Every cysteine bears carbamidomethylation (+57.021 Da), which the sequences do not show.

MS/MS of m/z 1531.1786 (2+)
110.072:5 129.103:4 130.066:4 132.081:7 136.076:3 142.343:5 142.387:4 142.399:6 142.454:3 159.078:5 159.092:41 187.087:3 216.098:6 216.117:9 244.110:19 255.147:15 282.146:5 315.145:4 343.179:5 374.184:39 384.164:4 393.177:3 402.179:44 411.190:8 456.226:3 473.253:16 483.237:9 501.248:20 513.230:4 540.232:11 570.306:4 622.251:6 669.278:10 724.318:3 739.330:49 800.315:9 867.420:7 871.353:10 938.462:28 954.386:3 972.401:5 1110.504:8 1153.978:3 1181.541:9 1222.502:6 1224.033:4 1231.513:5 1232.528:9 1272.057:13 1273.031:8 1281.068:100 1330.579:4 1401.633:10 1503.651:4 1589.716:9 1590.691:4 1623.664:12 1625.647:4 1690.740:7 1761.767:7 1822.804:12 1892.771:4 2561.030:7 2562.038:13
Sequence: SAGWVPPSEEEMATSTGYAGDAKPEEEHV
Posterior probability: 0.99
Mods: none | Theoretical neutral mass: 3060.3295 Da | Precursor mass error: +4.3 ppm | Backbone bonds with an ion: 16 of 28 | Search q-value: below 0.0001 | Protein match: Hgt7p (HGT7, A0A1D8PG81) | Neutral mass: 3060.343 Da
Peak annotations:
110.072 → Imm-H
136.076 → Imm-Y
159.078 → b2
159.092 → Imm-W
216.098 → b3
244.110 → internal GW
255.147 → y2
282.146 → internal PPS
315.145 → internal AGW
343.179 → internal GWV
374.184 → a4
384.164 → b4-H2O
393.177 → internal TGYA
402.179 → b4
411.190 → internal PPSE
473.253 → a5
483.237 → b5-H2O
501.248 → b5
513.230 → y4
540.232 → internal PPSEE
622.251 → internal PEEEH
669.278 → internal PPSEEE
739.330 → y6
867.420 → y7
938.462 → y8
1110.504 → y10
1181.541 → y11
1224.033 → y23-NH3 2+
1232.528 → y23 2+
1272.057 → y24-H2O 2+
1281.068 → y24 2+
1330.579 → y25 2+
1401.633 → y13
1589.716 → y15
1690.740 → y16
1761.767 → y17

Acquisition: Sample organism: Candida albicans. Conditions of this sample: material: isolated mitochondria; extract: FASP trypsin digest. Digest: trypsin. Acquisition details: instrument LTQ Orbitrap Elite, fragmentation HCD.